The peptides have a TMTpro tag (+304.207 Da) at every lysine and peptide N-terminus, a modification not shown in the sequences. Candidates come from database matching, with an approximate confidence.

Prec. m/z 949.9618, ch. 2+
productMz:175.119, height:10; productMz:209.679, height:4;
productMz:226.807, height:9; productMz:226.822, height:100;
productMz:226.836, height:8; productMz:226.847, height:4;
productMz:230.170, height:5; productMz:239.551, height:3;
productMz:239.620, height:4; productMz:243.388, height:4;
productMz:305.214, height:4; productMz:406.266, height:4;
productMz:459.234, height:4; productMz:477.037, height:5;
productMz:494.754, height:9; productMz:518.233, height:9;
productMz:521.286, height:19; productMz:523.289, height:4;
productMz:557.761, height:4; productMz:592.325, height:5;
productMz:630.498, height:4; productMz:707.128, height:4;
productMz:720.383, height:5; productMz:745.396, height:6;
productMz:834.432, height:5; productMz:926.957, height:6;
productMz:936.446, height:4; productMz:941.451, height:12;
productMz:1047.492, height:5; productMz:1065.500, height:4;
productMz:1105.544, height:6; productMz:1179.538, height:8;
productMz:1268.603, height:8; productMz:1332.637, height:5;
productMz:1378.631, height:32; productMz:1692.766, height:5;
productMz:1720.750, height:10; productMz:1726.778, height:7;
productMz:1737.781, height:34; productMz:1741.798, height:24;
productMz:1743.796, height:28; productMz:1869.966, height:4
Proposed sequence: TDAQNT[Formyl]AAYIGNGDR
Match confidence: 0.90
Runners-up: none
Modified residues: formylation on T6 | Molecular formula: C72[13C]7H124N22[15N]2O30 | Precursor mass error: -0.0 ppm | Share of listed intensity explained: 32% | Cleavages seen: 10 of 14 | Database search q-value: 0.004 | Measured neutral mass: 1897.909 Da | Order not fixed by the main ion series: G11-D14
Matched peaks:
175.119  y1+
305.214  intact tag
406.266  b1+
518.233  y5+
521.286  b2+
592.325  b3+
720.383  b4+
834.432  b5+
936.446  y9+
941.451  precursor-NH3++
1047.492  y10-H2O+
1065.500  y10+
1105.544  b8+
1179.538  y11+
1268.603  b9+
1378.631  y13+

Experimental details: The digesting enzyme was trypsin. Mass spectrometer: Orbitrap Fusion Lumos.